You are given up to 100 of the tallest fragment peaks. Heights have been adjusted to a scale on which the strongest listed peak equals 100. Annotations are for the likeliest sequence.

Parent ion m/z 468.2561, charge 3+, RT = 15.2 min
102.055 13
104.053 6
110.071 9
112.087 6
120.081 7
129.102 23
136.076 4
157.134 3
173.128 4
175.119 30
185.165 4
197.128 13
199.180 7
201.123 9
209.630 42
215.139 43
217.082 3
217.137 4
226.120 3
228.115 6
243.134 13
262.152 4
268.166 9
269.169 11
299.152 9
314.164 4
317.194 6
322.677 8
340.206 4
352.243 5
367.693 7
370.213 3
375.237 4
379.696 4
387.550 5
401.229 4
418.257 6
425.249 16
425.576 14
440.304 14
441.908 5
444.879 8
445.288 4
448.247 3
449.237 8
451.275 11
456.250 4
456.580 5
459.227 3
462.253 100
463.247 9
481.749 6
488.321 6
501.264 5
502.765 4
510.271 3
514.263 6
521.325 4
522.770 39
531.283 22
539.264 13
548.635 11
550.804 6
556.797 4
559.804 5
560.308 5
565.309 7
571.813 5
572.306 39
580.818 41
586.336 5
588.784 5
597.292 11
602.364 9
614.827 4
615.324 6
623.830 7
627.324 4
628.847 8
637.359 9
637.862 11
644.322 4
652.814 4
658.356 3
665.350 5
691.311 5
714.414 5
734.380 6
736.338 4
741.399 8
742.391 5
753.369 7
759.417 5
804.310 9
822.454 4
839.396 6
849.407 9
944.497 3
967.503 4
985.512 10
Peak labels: 102.055: a1+ | 112.087: immonium R-NH3 | 120.081: immonium F | 175.119: y1+ | 209.630: y3++ | 215.139: a2+ | 217.082: int. ES | 243.134: b2+ | 314.164: y5-NH3++ | 322.677: y5++ | 379.696: y6++ | 387.550: y9+++ | 401.229: y3-NH3+ | 449.237: y7-NH3++ | 462.253: parent-H2O+++ | 522.770: y8-NH3++ | 531.283: y8++ | 571.813: y9-H2O++ | 572.306: y9-NH3++ | 580.818: y9++ | 614.827: b10++ | 615.324: b10++ 13C | 627.324: y5-NH3+ | 628.847: y10-NH3++ | 637.359: y10++ | 637.862: y10++ 13C | 741.399: b6-H2O+ | 742.391: b6-NH3+ | 759.417: b6+ | 967.503: b8-H2O+ | 985.512: b8+
Suggested sequence: ELVFRNPESRR (99%)
Modifications: none
Molecular formula: C60H99N21O18
Share of listed intensity explained: 53%
Backbone bonds with an ion: 7 of 10
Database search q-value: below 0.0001
Neutral mass: 1401.746 Da

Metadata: The sample comes from Akkermansia muciniphila ATCC BAA-835. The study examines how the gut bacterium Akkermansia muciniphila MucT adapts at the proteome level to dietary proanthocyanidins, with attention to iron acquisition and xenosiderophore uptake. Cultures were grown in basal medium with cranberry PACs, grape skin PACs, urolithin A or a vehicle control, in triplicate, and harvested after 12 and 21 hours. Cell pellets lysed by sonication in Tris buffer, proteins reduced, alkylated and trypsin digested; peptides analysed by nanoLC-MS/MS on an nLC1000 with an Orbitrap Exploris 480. Experimental condition: strain: MucT (ATCC BAA-835); material: cells; medium: basal medium; treatment: vehicle control; time: 21 h. Protease for the digest: trypsin. Tandem mass spectra were obtained on Orbitrap Exploris 480 by means of HCD fragmentation.